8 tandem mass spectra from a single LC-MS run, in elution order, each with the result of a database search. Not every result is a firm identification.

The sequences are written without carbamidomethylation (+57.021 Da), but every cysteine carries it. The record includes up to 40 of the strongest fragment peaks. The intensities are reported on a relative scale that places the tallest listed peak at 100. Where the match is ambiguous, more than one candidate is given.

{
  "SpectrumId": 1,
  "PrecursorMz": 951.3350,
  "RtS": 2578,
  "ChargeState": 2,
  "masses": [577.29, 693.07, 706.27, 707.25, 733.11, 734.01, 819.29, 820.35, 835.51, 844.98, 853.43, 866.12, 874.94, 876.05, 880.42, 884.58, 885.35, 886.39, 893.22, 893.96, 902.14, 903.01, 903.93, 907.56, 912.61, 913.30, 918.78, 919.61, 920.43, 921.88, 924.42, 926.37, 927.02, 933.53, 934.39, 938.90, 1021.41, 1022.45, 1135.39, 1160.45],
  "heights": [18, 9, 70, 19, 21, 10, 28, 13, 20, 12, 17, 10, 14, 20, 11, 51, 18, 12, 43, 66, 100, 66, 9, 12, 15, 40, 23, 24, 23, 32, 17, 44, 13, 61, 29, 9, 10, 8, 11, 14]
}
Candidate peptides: {"ES[+79.9663]SDS[+79.9663]TNTTIEDEDAK": "25%", "ESS[+79.9663]DS[+79.9663]TNTTIEDEDAK": "20%", "ES[+79.9663]S[+79.9663]DSTNTTIEDEDAK": "10%", "ES[+79.9663]SDST[+79.9663]NTTIEDEDAK": "10%", "other": "35%"}
Observed mass: 1900.655 Da
Marked peaks under the best match:
  577.29 y5
  706.27 y6
  819.29 y7
  1021.41 y9
  1135.39 y10
  902.14 precursor-H3PO4²⁺
  707.25 y6 isotope
  820.35 y7 isotope
  1022.45 y9 isotope

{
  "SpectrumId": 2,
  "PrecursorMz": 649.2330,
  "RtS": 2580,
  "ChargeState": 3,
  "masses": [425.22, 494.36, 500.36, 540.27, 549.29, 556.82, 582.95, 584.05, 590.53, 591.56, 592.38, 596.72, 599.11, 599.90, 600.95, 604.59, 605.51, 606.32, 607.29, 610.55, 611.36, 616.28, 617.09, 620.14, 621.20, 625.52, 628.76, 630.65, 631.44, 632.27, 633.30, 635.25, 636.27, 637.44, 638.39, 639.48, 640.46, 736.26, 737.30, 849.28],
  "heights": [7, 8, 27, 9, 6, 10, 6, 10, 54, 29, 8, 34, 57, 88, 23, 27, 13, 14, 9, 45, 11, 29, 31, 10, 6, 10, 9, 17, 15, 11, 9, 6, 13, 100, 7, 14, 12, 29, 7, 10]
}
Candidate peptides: {"ESS[+79.9663]ES[+79.9663]TNTTIEDEDTK": "15%", "ES[+79.9663]SES[+79.9663]TNTTIEDEDTK": "15%", "ES[+79.9663]S[+79.9663]ESTNTTIEDEDTK": "15%", "ESS[+79.9663]EST[+79.9663]NTTIEDEDTK": "5%", "other": "50%"}
Observed mass: 1944.677 Da
Marked peaks under the best match:
  736.26 y6
  849.28 y7
  425.22 y7²⁺
  549.29 b9²⁺
  500.36 b9-H3PO4²⁺
  540.27 b9-H2O²⁺
  556.82 b10-H3PO4²⁺
  596.72 b10-H2O²⁺
  737.30 y6 isotope

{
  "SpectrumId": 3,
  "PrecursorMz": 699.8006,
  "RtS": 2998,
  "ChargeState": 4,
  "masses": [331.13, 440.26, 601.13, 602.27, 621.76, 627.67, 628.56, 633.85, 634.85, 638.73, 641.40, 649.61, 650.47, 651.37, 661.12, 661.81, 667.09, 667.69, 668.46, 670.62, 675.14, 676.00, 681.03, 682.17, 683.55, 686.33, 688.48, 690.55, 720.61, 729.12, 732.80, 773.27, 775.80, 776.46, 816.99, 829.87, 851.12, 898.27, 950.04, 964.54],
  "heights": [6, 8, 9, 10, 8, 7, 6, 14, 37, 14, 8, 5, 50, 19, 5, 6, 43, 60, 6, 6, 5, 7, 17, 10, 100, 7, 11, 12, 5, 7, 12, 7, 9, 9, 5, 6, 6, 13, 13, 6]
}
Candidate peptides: {"EAAEAEPAEPSSPAAEAEGASASSTSS[+79.9663]PK": "20%", "EAAEAEPAEPSSPAAEAEGASASSTS[+79.9663]SPK": "10%", "EAAEAEPAEPSSPAAEAEGASASS[+79.9663]TSSPK": "10%", "other": "60%"}
Observed mass: 2795.173 Da
Marked peaks under the best match:
  773.27 y7
  950.04 y20²⁺
  601.13 b6
  898.27 b9
  633.85 b13²⁺
  675.14 y7-H3PO4

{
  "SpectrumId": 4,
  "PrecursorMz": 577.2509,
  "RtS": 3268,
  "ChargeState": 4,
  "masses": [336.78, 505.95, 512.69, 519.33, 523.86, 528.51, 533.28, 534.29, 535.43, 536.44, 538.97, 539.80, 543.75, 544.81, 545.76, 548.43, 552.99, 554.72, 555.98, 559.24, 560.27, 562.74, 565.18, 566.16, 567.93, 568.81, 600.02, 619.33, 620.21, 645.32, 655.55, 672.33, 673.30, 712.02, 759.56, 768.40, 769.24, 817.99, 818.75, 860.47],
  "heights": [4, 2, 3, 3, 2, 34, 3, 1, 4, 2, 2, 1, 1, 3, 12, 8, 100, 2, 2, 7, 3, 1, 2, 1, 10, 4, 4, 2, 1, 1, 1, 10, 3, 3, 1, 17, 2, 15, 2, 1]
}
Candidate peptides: {"KGS[+79.9663]AEGSS[+79.9663]DEEGKLVIDEPAK": "35%", "KGS[+79.9663]AEGS[+79.9663]SDEEGKLVIDEPAK": "30%", "KGSAEGS[+79.9663]S[+79.9663]DEEGKLVIDEPAK": "25%"}
Observed mass: 2304.974 Da
Marked peaks under the best match:
  559.24 y5
  672.33 y6
  336.78 y6²⁺
  535.43 y10²⁺
  600.02 y11²⁺
  554.72 b10²⁺
  712.02 b13²⁺
  768.40 b14²⁺
  817.99 b15²⁺
  545.76 b10-H2O²⁺ or b15³⁺
  552.99 precursor-H3PO4⁴⁺
  560.27 y5 isotope
  673.30 y6 isotope

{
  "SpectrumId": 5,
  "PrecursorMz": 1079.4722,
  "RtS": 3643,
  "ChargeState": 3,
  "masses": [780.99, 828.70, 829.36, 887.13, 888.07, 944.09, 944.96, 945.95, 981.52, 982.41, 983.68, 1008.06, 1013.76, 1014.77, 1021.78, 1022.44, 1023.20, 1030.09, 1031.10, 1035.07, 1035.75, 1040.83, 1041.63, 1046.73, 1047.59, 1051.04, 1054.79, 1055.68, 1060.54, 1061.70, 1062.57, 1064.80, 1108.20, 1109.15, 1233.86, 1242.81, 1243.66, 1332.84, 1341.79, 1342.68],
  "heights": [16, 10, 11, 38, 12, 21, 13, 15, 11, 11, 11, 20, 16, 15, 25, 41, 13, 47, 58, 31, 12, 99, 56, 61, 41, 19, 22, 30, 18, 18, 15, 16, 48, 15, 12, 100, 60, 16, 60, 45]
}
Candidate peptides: {"GDGGST[+79.9663]PTPGDSLQNPDTASEALSEPESQRR": "50%", "GDGGS[+79.9663]TPTPGDSLQNPDTASEALSEPESQRR": "25%", "GDGGSTPT[+79.9663]PGDSLQNPDTASEALSEPESQRR": "15%"}
Observed mass: 3235.395 Da
Marked peaks under the best match:
  887.13 y16²⁺
  944.09 y17²⁺
  1008.06 y18²⁺
  1064.80 y19²⁺
  1108.20 y20²⁺
  1242.81 y23²⁺
  1341.79 y25²⁺
  1055.68 y19-H2O²⁺
  1022.44 b11 or y29³⁺
  1046.73 precursor-H3PO4³⁺

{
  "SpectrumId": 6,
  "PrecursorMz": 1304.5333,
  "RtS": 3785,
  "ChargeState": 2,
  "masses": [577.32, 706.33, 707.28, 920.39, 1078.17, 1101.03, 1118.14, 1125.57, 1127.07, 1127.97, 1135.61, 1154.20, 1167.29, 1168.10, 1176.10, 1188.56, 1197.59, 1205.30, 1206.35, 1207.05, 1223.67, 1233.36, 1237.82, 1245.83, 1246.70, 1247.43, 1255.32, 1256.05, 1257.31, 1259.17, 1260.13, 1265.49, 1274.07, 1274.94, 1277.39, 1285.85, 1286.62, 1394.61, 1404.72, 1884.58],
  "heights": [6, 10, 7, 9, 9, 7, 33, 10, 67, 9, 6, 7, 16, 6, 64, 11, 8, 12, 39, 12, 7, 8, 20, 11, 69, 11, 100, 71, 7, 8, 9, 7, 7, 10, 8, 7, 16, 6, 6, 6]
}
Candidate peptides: {"GSLPPAALES[+79.9663]SDS[+79.9663]TNTTIEDEDAK": "15%", "GSLPPAALES[+79.9663]S[+79.9663]DSTNTTIEDEDAK": "10%", "GSLPPAALESSDS[+79.9663]T[+79.9663]NTTIEDEDAK": "10%", "GSLPPAALESS[+79.9663]DS[+79.9663]TNTTIEDEDAK": "10%", "other": "55%"}
Observed mass: 2607.052 Da
Marked peaks under the best match:
  577.32 y5
  706.33 y6
  920.39 y8
  1135.61 y10
  1176.10 y21²⁺
  1205.30 b12
  1127.07 y21-H3PO4²⁺
  1223.67 y22-H2O²⁺
  1255.32 precursor-H3PO4²⁺

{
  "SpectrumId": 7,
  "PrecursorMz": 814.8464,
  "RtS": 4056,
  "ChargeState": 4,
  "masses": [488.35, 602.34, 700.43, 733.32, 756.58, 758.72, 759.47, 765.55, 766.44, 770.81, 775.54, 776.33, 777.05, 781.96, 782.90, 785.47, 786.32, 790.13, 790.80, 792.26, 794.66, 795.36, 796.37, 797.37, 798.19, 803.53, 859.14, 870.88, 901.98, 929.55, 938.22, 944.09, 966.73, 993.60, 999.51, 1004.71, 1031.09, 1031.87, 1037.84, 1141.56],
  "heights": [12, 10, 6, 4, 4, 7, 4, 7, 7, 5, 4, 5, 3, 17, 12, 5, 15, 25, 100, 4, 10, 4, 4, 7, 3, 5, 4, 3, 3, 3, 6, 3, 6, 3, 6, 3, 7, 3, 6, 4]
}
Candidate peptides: {"RREFITGDVEPTDAESAWHS[+79.9663]ENEEEDK": "75%", "RREFITGDVEPTDAES[+79.9663]AWHSENEEEDK": "15%"}
Observed mass: 3255.356 Da
Marked peaks under the best match:
  870.88 y14²⁺
  1141.56 y19²⁺
  803.53 b6
  488.35 b8²⁺
  794.66 b14²⁺
  859.14 b15²⁺
  1031.09 b18²⁺
  602.34 b10²⁺ or b16³⁺
  790.80 precursor-H3PO4⁴⁺

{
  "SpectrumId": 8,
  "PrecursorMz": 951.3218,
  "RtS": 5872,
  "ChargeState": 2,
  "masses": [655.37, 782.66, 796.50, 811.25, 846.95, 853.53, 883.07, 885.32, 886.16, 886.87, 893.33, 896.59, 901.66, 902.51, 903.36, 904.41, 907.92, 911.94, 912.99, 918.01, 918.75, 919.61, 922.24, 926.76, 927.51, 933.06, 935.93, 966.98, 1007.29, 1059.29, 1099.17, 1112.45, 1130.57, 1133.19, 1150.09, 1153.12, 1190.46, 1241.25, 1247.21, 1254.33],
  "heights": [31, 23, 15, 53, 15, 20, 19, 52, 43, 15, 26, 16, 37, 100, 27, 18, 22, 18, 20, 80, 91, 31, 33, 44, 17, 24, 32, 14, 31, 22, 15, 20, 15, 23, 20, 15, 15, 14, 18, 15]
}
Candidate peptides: {"EESEES[+79.9663]DDDMGFGLFD": "40%", "EES[+79.9663]EESDDDMGFGLFD": "20%", "other": "40%"}
Observed mass: 1900.629 Da
Marked peaks under the best match:
  655.37 y6
  1247.21 b10
  902.51 precursor-H3PO4²⁺

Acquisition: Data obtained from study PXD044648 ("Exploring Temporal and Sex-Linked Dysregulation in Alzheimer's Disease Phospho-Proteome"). The sample originates from Mus musculus. The sample: material: hippocampus; time: 9 months of age; extract: TiO2-enriched phosphopeptides. Proteins were digested with trypsin. The fragmentation method was CID, and the measurements were made on LTQ Orbitrap Elite. Fragments were measured at unit resolution, so match them within 0.5 m/z.